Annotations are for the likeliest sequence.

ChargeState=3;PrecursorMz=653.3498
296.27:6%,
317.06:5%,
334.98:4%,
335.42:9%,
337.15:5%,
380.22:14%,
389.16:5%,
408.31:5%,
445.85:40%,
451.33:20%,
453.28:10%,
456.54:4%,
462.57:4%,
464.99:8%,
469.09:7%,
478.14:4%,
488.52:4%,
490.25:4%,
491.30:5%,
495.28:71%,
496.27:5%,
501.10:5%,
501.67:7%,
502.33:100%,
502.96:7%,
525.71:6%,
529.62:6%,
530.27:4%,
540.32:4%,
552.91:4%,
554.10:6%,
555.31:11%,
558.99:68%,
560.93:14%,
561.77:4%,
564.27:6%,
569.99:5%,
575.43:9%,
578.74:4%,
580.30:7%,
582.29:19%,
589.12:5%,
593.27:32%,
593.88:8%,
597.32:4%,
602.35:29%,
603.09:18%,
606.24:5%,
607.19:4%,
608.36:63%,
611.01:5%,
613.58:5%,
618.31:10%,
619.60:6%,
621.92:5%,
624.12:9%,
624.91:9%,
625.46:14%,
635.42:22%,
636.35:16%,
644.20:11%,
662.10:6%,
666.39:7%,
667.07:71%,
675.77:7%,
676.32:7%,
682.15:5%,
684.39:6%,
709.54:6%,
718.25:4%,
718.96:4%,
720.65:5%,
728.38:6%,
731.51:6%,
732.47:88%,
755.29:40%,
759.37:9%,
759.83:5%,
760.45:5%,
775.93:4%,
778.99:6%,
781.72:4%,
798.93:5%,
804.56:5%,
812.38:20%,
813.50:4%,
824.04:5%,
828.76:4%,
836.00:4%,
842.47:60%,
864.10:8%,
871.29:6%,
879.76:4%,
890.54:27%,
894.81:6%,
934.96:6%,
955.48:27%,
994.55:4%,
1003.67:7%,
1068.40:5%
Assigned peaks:
y3 +C(cam)C(cam)R 495.28
y4 +L 608.36
y5 +F 755.29
y6 +S 842.47
y7 +L 955.48
b3 +(tmtpro)-VNG 575.43
b6 +ALM 890.54
b6²⁺ 445.85
b7 +L 1003.67
b7²⁺ 502.33
b8²⁺ +L 558.99
b9²⁺ +S 602.35
b11²⁺ +FL 732.47
b12²⁺ +C(cam) 812.38
b10-H2O²⁺ 667.07
y3 13C 496.27
Proposed sequence: (tmtpro)-VNGALMLLSFLC(cam)C(cam)R
Confidence: 99%
Other candidates: none close
PTMs: a TMTpro tag on the N-terminus, carbamidomethylation on C12 and carbamidomethylation on C13
Chemical formula: C79[13C]7H145N21[15N]2O22S3
Theoretical neutral mass: 1957.0272 Da
Mass error: +0.2 ppm
Explained intensity: 55%
Bond coverage: 8 of 13
Source protein: Ceramide synthase (Tlcd3b, Q7TNV1)
Protein positions: 191-204
Neutral mass: 1957.028 Da
Order not shown by the fragments: V1-G3, A4-M6, C13-R14

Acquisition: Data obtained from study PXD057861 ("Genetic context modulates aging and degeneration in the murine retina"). Taxon: Mus musculus. Sample conditions: material: retina; mixed conditions: nine mouse strains at 4, 12 and 18 months, both sexes, plus pooled carrier channel. The proteins had been digested by trypsin. Fragmentation: CID; instrument: Orbitrap Eclipse. Expect fragment mass errors of up to 0.5 m/z.